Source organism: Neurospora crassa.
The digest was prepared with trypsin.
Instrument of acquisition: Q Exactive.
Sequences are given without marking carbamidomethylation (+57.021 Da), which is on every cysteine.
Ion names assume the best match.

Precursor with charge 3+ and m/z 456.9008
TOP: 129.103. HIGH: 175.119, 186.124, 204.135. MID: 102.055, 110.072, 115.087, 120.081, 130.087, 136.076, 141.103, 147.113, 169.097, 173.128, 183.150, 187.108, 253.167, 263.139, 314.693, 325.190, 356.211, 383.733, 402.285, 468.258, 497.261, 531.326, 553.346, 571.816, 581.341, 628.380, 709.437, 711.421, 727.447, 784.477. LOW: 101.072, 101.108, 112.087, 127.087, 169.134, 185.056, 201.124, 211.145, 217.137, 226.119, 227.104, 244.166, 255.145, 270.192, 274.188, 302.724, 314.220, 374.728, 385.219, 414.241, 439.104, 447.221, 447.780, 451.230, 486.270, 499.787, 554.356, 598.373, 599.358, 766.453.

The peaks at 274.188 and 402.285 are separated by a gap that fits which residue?
A difference of 128.097 is observed; it matches lysine (K), residue mass 128.095.

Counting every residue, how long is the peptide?
12 residues.

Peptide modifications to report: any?
Yes. Mods: phosphorylation on T7.

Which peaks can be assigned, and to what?
175.12: y1 +R, 274.19: y2 +V, 402.29: y3 +K, 531.33: y4 +E, 628.38: y5 +P, 314.69: y5++, 186.12: b2 +KG, 447.22: b5 +SSS, 711.42: y6-H3PO4, 356.21: y6-H3PO4++, 499.79: y9-H3PO4++, 571.82: y11-H3PO4++, 169.10: b2-NH3, 255.15: b3-H2O, 101.11: a1, 451.23: prec-NH3+++, 102.06: imm E, 112.09: imm R-NH3

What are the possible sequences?
KGSSSLT(ph)PEKVR (almost certain)

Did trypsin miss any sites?
2; cleavage was missed after K1 and K10.